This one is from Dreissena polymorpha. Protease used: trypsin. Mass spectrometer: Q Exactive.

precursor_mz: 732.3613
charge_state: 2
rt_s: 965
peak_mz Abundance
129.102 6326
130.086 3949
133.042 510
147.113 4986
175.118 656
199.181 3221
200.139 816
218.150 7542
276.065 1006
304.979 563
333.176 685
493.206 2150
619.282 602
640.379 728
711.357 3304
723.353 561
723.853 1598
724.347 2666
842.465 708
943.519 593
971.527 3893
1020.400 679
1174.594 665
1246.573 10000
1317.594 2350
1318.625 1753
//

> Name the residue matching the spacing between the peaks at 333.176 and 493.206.
Taking the difference yields 160.030, in agreement with cysteine (C) with carbamidomethylation, residue mass 160.031.

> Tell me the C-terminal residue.
Lysine (K).

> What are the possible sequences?
LIQRETTEC(cam)DAK 0.99

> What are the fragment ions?
129.10 y1-H2O+, 130.09 y1-NH3+, 133.04 imm C(cam), 147.11 y1+, 199.18 a2+, 200.14 y2-H2O+, 218.15 y2+, 276.07 internal-C(cam)D, 333.18 y3+, 493.21 y4+, 619.28 y10++, 640.38 b5+, 723.35 prec-H2O++, 723.85 prec-NH3++, 842.47 b7+, 943.52 a8+, 971.53 b8+, 1246.57 b10+, 1317.59 b11+

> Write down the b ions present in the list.
b5, b7, b8, b10 and b11.

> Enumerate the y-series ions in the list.
y1, y2, y3, y4 and y10.

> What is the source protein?
Alpha-2-macroglobulin domain-containing protein (DPMN_187017, A0A9D4DPQ8), residues 230 to 241 (other genes whose proteins hold it: 3).

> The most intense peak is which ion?
The ion b10+ gives the peak at m/z 1246.573; it corresponds to the first 10 residues (LIQRETTECD), charge 1+.